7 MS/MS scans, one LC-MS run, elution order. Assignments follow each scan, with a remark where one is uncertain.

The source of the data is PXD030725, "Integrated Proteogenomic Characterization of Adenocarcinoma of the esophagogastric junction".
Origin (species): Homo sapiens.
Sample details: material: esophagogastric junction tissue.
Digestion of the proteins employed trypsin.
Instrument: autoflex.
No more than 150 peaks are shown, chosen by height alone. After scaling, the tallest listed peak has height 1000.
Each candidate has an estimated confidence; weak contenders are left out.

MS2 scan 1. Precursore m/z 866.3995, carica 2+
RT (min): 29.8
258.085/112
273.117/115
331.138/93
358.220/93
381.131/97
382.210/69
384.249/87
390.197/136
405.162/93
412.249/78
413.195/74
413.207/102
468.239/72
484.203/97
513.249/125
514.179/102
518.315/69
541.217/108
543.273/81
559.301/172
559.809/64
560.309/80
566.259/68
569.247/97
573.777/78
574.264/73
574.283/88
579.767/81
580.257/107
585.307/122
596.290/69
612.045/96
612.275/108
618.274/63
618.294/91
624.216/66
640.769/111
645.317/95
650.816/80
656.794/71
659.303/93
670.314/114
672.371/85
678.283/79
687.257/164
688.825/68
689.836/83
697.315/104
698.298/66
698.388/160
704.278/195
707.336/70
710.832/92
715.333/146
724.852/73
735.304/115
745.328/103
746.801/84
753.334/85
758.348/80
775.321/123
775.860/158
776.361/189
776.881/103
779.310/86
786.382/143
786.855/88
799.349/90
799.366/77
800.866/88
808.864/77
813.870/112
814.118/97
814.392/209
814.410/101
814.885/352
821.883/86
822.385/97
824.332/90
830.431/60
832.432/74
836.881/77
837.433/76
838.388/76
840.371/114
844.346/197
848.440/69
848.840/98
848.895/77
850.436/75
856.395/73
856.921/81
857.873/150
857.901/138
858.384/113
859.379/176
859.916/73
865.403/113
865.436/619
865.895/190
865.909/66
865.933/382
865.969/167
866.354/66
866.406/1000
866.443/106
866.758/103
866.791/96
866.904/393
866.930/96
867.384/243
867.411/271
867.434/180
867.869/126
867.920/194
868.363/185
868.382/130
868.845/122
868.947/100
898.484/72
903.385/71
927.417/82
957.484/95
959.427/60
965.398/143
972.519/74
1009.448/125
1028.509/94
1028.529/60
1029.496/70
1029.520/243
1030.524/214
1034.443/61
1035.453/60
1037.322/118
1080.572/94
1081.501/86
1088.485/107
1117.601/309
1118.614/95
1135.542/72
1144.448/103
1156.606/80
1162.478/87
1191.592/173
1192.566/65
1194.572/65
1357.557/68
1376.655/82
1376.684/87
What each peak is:
- 704.278: y6
- 776.361: b15^2 isotope
- 1191.592: b11
- 687.257: y6-NH3
- 698.388: b7
- 775.860: b15^2
- 857.901: precursor-NH3^2
- 775.321: y7
- 541.217: y5
- 1144.448: y10-H2O
- 484.203: y4
- 957.484: b9
- 1028.509: b10
- 1162.478: y10
- 1376.655: b13
- 412.249: b4
- 903.385: y8
- 596.290: b11^2
- 688.825: b13^2
Best hit: KPSVSAQMQAYGQSSY - 99%

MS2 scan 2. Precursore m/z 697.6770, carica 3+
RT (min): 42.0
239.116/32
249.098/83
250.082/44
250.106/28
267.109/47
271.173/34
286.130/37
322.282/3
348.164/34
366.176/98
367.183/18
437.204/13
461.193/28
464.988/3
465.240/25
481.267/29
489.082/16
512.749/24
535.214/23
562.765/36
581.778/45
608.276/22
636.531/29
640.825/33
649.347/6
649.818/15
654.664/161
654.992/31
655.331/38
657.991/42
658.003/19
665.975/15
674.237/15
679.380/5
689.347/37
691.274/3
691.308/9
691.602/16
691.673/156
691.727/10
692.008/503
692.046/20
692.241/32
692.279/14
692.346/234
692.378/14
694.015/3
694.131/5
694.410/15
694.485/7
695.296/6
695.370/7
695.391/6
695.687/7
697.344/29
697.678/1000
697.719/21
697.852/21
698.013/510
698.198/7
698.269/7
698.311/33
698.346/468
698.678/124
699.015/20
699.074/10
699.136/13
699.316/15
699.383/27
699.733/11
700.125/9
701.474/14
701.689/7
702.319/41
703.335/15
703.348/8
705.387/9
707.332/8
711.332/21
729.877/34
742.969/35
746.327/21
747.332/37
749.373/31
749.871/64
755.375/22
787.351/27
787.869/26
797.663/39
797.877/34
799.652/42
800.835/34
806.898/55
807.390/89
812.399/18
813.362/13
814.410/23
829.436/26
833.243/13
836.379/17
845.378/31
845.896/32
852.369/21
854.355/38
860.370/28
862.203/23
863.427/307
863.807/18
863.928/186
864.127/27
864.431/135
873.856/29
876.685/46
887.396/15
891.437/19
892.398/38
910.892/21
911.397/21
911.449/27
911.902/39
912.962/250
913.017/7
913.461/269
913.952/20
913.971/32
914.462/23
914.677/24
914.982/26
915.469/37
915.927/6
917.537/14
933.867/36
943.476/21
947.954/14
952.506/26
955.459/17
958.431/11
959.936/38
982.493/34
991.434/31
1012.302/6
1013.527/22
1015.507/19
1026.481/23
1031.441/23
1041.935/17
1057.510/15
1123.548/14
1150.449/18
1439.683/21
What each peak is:
- 697.678: precursor^3
- 698.013: precursor^3 isotope
- 692.008: precursor-NH3^3
- 863.427: y15^2
- 913.461: y16^2 isotope
- 912.962: y16^2
- 863.928: y15^2 isotope
- 654.664: y17^3
- 691.673: precursor-H2O^3
- 864.431: y15^2 2nd isotope
- 366.176: b3
- 249.098: b2-H2O
- 806.898: y14^2
- 267.109: b2
- 581.778: b10-H2O^2
- 797.877: y14-H2O^2
- 348.164: b3-H2O
- 239.116: a2
- 749.373: y13^2
- 911.449: y8
- 1026.481: y9
- 711.332: y6
- 367.183: b3 isotope
- 812.399: b7
- 1123.548: y10
Best hit: EHVIDAFRPDVTSSSFQR - 99%

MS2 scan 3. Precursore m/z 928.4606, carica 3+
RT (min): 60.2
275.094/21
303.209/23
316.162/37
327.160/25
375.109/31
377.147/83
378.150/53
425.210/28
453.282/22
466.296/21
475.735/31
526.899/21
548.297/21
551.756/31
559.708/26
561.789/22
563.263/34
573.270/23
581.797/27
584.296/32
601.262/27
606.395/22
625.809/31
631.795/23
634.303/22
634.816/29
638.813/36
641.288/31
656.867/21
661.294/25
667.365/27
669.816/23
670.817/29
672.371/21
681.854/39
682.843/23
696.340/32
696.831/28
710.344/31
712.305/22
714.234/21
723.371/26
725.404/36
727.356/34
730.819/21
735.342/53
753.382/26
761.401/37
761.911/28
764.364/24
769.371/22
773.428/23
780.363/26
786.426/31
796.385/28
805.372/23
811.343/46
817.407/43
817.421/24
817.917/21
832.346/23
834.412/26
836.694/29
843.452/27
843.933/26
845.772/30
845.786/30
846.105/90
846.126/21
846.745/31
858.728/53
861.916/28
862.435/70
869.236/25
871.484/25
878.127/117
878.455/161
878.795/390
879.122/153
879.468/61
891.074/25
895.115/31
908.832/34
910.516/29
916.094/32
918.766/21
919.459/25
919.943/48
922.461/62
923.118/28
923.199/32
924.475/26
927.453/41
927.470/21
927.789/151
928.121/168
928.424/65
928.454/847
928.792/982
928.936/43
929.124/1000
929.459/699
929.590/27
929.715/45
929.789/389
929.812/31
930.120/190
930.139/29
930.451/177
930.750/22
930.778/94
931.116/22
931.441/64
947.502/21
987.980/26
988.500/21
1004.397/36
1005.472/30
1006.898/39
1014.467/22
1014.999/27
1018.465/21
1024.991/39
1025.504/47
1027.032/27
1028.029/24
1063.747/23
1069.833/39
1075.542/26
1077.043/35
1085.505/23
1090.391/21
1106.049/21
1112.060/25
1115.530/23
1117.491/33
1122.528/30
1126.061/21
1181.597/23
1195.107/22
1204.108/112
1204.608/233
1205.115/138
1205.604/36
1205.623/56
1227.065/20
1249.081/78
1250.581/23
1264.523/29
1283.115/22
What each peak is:
- 929.124: precursor^3 2nd isotope
- 928.792: precursor^3 isotope
- 928.454: precursor^3
- 929.459: precursor^3 3rd isotope
- 878.795: y26^3 2nd isotope
- 1204.608: y24^2 isotope
- 878.455: y26^3 isotope
- 879.122: y26^3 3rd isotope
- 1205.115: y24^2 2nd isotope
- 878.127: y26^3
- 1204.108: y24^2
- 377.147: b3
- 922.461: precursor-H2O^3
- 1205.623: y24^2 3rd isotope
- 735.342: y6
- 919.943: y18-H2O^2
- 563.263: y4
- 845.772: y25^3
- 1005.472: y20-NH3^2
- 1075.542: b22^2
- 723.371: y14^2
- 834.412: y7
- 661.294: b13-NH3^2
- 573.270: b5
- 669.816: b13^2
- 634.303: y5
- 1195.107: y24-H2O^2
- 1106.049: y22^2
- 947.502: y8
Best hit: C[Trioxidation]PKPVIAAVHGGC[Carbamidomethyl]IGGGVDLVTAC[Carbamidomethyl]DIR - 40%

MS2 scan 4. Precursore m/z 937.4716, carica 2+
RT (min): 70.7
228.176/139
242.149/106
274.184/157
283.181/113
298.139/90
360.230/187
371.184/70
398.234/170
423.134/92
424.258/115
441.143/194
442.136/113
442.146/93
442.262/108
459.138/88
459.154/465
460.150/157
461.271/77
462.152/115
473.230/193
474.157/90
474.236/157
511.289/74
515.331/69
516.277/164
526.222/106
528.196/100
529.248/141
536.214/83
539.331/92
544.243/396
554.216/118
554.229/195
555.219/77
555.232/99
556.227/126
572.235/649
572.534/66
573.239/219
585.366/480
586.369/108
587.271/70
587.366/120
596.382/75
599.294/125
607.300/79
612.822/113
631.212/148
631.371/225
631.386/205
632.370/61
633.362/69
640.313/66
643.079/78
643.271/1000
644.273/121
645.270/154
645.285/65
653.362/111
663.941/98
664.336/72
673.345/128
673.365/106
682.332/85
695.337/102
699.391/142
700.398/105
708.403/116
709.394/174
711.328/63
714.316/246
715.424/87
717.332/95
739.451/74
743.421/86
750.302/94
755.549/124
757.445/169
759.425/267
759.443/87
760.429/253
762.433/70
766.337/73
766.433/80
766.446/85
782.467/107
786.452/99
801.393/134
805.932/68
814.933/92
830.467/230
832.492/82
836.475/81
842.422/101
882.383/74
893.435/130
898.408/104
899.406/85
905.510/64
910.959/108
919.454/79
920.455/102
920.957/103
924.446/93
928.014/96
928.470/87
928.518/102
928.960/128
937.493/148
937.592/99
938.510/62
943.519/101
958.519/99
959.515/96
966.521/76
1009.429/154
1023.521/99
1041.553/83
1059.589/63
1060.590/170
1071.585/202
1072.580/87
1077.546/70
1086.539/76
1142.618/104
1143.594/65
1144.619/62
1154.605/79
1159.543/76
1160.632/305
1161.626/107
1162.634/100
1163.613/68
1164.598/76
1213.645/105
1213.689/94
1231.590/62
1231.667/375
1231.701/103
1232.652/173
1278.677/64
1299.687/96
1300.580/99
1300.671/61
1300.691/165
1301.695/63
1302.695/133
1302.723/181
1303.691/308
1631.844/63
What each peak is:
- 643.271: b6
- 572.235: b5
- 459.154: b4
- 544.243: a5
- 1231.667: y12
- 1160.632: y11
- 714.316: b7
- 830.467: y8
- 631.371: y6
- 573.239: b5 isotope
- 554.229: b5-H2O
- 441.143: b4-H2O
- 360.230: y3
- 699.391: y14-H2O^2
- 1302.695: y13
- 928.960: precursor-NH3^2
- 644.273: b6 isotope
- 708.403: y14^2
- 1161.626: y11 isotope
- 1213.645: y12-H2O
- 898.408: b9-H2O
- 1142.618: y11-H2O
- 1162.634: y11 2nd isotope
- 555.232: b5-H2O isotope
- 958.519: y9
- 1300.580: b13
- 959.515: y9 isotope
- 442.146: b4-H2O isotope
- 759.443: y7
- 928.470: precursor-H2O^2
- 899.406: b9-H2O isotope
- 1041.553: y10-H2O
- 461.271: y4
- 1143.594: y11-NH3
- 1059.589: y10
- 632.370: y6 isotope
Best hit: C[Pyro-carbamidomethyl]LDSIAATTQAQGLTNVK - 70%

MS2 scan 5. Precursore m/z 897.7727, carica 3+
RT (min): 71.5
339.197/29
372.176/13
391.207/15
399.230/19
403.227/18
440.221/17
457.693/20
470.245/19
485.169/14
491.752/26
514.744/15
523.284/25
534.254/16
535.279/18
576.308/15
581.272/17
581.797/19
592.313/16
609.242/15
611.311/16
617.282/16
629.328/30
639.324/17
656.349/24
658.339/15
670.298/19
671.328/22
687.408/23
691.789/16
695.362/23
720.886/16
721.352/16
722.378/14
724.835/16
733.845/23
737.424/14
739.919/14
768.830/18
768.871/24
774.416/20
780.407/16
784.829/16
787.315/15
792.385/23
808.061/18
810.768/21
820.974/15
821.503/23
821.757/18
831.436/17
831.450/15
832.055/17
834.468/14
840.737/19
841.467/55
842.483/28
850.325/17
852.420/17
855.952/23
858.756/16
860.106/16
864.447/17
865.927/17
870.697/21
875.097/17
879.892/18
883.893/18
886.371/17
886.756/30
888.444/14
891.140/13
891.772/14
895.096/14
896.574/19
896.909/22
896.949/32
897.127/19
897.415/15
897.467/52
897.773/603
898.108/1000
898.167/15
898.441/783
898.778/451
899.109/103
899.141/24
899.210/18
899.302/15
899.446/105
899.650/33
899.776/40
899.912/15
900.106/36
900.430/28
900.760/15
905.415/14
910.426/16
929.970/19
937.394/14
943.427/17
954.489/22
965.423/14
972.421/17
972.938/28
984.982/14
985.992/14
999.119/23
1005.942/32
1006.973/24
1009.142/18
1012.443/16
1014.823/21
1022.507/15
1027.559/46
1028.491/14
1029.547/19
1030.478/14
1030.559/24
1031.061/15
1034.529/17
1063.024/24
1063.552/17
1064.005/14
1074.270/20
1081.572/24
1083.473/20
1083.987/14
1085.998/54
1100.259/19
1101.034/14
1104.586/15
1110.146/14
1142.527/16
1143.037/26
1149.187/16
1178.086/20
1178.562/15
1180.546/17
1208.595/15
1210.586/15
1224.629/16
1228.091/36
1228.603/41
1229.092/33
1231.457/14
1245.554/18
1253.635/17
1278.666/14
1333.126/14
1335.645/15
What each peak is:
- 898.108: precursor^3 isotope
- 898.441: precursor^3 2nd isotope
- 897.773: precursor^3
- 898.778: precursor^3 3rd isotope
- 1228.603: y22^2 isotope
- 1228.091: y22^2
- 1063.024: y19^2
- 733.845: y13-NH3^2
- 852.420: b8
- 1034.529: y18^2
- 724.835: b13-NH3^2
- 514.744: y9^2
- 1208.595: b11
- 891.772: precursor-H2O^3
- 984.982: y17^2
- 1101.034: b20^2
- 1028.491: y9
Best hit: HVTTQGVEENIQEVVGHITEGVC[Carbamidomethyl]R - 40%; else YVFC[Carbamidomethyl]GWRNLIC[Carbamidomethyl]GRLVC[Carbamidomethyl]TYPTR - 5%
The evidence is split between these peptides.

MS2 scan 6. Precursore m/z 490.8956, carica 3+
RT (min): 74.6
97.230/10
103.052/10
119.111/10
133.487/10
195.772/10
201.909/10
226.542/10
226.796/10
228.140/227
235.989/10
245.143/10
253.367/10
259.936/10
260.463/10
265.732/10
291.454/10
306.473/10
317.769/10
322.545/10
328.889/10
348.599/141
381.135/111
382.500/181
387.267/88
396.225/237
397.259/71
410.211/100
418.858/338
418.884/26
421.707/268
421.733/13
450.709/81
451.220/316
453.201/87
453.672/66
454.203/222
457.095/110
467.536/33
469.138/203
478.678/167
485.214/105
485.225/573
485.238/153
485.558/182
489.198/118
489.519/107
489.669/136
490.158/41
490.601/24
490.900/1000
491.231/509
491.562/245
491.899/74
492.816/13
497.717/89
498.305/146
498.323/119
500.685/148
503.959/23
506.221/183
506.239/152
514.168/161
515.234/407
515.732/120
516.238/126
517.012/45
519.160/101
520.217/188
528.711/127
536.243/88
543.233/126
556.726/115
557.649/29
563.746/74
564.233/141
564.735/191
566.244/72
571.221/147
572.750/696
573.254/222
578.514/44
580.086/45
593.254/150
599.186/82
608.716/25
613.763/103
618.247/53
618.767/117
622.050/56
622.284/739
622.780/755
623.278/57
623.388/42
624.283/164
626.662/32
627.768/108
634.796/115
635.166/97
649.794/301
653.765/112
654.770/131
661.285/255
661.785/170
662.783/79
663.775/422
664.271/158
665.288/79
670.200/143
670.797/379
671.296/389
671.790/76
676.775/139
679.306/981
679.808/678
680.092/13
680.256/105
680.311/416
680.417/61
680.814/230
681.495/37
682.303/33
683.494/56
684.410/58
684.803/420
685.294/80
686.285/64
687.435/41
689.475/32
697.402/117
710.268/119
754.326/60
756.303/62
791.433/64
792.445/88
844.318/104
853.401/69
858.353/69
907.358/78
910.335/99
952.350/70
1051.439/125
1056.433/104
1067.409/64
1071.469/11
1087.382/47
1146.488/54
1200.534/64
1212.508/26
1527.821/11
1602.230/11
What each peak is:
- 490.900: precursor^3
- 679.306: y11^2
- 622.284: y10^2
- 572.750: y9^2
- 679.808: y11^2 isotope
- 485.225: precursor-NH3^3
- 491.231: precursor^3 isotope
- 680.311: y11^2 2nd isotope
- 515.234: y8^2
- 671.296: y11-NH3^2 isotope
- 670.797: y11-NH3^2
- 491.562: precursor^3 2nd isotope
- 396.225: y6^2
- 680.814: y11^2 3rd isotope
- 573.254: y9^2 isotope
- 564.735: y9-NH3^2 isotope
- 485.558: precursor-NH3^3 isotope
- 506.239: y8-H2O^2
- 498.305: y4-NH3
- 564.233: y9-NH3^2
- 516.238: y8^2 2nd isotope
- 515.732: y8^2 isotope
- 680.256: b6
- 613.763: y10-NH3^2
- 387.267: y3
- 491.899: precursor^3 3rd isotope
- 563.746: y9-H2O^2
- 791.433: y6
- 1067.409: b9-NH3
Best hit: LNVDEAFEQLVR + a calcium ion in place of two protons (+37.947 Da) (site open) - 80%

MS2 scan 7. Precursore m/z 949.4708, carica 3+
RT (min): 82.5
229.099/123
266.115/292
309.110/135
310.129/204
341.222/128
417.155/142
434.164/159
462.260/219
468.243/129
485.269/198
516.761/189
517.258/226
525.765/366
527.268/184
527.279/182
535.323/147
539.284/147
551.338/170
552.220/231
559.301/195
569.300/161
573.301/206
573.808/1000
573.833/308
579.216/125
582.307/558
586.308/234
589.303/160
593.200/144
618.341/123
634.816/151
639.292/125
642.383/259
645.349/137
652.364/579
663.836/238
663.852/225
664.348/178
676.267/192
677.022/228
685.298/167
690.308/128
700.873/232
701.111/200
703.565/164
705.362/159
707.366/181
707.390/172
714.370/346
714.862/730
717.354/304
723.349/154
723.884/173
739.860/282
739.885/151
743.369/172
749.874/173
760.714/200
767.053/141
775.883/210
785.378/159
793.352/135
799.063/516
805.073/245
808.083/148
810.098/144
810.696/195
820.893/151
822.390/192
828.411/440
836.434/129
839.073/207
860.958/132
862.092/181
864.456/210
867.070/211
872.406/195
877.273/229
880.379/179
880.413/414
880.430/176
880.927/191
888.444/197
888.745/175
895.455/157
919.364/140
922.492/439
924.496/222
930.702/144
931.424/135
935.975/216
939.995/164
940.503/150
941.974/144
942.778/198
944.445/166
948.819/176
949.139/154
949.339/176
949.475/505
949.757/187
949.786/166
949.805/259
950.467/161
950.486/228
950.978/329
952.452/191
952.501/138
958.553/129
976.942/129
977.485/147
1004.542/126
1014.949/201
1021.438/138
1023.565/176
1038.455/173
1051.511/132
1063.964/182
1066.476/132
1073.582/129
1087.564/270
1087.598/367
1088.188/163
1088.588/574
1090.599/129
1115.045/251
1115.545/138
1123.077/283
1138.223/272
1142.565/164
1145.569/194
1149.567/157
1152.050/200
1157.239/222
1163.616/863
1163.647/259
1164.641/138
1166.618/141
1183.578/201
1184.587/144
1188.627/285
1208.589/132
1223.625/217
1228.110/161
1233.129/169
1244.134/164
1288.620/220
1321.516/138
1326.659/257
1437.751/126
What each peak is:
- 573.808: b10-NH3^2
- 1163.616: b10
- 652.364: internal PLQEAL
- 582.307: b10^2
- 949.475: precursor^3
- 525.765: b9^2
- 714.370: b12^2
- 1188.627: y11
- 1087.564: y10
- 949.805: precursor^3 isotope
- 1326.659: b11
- 663.836: b11^2
- 517.258: b9-NH3^2
- 573.301: b10-H2O^2
- 880.927: b15^2 isotope
- 516.761: b9-H2O^2
- 880.430: b15^2
- 707.390: b6
- 1233.129: b22-NH3^2
- 705.362: b12-H2O^2
- 785.378: b13-H2O^2
- 1149.567: b20^2
- 820.893: b14-H2O^2
- 539.284: internal PLQEA
- 468.243: internal PLQE
Best hit: HLQTVQQNTIYTC[Carbamidomethyl]ATPLQEALAQAF - 65%